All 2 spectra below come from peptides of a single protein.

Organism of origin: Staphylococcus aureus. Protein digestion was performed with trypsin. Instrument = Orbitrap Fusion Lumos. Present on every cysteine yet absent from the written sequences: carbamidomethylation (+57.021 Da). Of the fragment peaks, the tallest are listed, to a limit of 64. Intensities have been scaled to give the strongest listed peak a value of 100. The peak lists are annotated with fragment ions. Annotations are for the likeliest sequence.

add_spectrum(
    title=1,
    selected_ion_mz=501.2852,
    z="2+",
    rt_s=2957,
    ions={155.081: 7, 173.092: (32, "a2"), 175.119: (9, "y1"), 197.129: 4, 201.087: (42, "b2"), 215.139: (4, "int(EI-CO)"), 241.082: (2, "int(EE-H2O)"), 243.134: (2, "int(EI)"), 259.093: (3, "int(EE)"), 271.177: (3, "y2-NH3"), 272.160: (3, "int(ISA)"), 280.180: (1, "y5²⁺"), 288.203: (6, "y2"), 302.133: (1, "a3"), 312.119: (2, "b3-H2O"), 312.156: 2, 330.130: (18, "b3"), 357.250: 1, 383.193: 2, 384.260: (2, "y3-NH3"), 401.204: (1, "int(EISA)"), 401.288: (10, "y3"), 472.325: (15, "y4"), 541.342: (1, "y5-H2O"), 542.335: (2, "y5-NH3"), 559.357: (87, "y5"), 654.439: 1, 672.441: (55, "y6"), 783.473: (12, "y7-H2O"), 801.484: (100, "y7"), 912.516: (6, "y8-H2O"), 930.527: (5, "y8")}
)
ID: AEEISALLR (secure)

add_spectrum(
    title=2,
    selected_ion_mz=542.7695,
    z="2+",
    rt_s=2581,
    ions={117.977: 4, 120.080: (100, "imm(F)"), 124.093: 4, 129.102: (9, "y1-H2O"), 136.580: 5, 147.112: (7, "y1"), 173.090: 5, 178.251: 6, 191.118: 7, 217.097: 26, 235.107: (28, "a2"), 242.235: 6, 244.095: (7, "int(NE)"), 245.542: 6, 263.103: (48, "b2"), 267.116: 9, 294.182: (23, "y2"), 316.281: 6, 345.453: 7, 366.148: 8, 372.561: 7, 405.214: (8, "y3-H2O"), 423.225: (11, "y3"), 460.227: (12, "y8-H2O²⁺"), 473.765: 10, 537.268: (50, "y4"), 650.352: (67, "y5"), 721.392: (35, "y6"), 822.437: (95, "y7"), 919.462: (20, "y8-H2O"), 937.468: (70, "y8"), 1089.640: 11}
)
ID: FDTAINEFK (secure)

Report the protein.
ATP synthase subunit alpha (atpA, P63675).

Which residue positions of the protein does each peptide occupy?
AEEISALLR (5-13), FDTAINEFK (487-495).

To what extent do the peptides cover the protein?
Residues covered: 18; residues in the protein: 502; coverage: 4%.